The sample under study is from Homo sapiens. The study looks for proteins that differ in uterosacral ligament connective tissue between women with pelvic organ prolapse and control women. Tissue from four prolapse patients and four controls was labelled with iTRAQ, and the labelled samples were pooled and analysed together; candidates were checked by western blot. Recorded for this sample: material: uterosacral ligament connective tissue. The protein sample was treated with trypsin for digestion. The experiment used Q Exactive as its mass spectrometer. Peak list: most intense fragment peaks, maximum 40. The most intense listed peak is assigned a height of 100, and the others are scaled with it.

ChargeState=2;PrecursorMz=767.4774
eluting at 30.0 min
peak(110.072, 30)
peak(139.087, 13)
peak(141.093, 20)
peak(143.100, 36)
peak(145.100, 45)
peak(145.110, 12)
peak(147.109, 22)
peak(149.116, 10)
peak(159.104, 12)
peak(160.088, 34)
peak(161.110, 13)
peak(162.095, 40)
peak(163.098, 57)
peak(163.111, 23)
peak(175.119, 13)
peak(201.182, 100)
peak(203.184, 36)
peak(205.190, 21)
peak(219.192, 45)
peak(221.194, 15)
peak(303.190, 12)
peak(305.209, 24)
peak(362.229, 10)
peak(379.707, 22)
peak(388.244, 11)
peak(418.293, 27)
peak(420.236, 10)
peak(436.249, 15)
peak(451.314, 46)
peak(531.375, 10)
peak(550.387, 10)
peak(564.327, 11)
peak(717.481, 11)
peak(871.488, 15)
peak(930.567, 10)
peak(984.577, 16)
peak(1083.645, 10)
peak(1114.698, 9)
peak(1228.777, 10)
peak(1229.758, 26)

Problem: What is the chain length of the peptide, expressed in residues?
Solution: 9 amino acid residues.

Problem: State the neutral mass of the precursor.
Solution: Take the m/z, subtract 1.00728, multiply what remains by 2, and you get 1532.940 Da.

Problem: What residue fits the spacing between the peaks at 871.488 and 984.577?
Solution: The spacing comes out at 113.089. That corresponds to leucine or isoleucine (L/I), residue mass 113.084.

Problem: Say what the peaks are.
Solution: 451.31: y1; 550.39: y2; 564.33: b3; 379.71: b5^2; 871.49: b6; 436.25: b6^2; 984.58: b7; 1083.65: b8; 110.07: immonium H; 305.21: intact tag

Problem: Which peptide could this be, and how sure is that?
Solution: {"[iTRAQ8plex]-TGTHGLLVK[iTRAQ8plex]": "confident"}

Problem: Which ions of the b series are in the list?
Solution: b3, b5, b6, b7 and b8.

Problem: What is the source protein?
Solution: Alpha-2-macroglobulin (A2M, P01023), residues 508 to 516.

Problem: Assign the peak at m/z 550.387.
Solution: You are looking at y2 at m/z 550.387, which corresponds to the last 2 residues (VK), charge 1+.